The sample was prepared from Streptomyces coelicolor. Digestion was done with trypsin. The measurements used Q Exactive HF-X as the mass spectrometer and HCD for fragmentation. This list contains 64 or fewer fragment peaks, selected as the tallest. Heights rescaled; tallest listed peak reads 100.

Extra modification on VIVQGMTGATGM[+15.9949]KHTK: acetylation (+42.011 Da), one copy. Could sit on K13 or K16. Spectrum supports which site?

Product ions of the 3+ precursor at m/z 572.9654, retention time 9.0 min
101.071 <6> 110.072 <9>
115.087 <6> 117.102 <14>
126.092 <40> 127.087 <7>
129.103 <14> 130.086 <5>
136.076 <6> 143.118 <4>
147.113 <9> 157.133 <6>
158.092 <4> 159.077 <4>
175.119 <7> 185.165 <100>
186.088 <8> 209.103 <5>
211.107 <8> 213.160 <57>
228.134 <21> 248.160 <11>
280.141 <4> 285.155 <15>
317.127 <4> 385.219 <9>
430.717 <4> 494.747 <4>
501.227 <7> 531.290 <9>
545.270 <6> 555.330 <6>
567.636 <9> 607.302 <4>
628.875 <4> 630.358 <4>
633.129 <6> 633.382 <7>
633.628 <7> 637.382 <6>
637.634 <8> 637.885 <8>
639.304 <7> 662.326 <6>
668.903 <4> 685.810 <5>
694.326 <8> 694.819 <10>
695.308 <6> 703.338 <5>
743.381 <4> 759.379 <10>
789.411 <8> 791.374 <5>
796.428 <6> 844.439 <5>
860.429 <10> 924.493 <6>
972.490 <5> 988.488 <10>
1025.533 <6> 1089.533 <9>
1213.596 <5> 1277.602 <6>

Result: site K13, VIVQGMTGATGM[+15.9949]K[+42.0106]HTK. Take y1 at 147.113, y2 at 248.160 and y3 at 385.219: this evidence fits K13 and not K16.

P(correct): 99%
What each peak is: 101.071: Q immonium, 110.072: H immonium, 126.092: K(ac)-NH3 immonium, 129.103: y1-H2O, 130.086: y1-NH3, 143.118: K(ac) immonium, 147.113: y1, 158.092: int(QG-CO), 159.077: int(TG), 185.165: a2, 186.088: int(QG), 213.160: b2, 228.134: int(VQ), 248.160: y2, 285.155: int(VQG), 317.127: int(QGM), 385.219: y3, 430.717: y7^2, 494.747: y9^2, 545.270: y10^2, 607.302: y12-CH4SO^2, 639.304: y12^2, 694.326: y13-H2O^2, 694.819: y13-NH3^2, 703.338: y13^2, 759.379: y6, 796.428: y7-CH4SO, 860.429: y7, 924.493: y9-CH4SO, 988.488: y9, 1025.533: y10-CH4SO, 1089.533: y10, 1213.596: y12-CH4SO, 1277.602: y12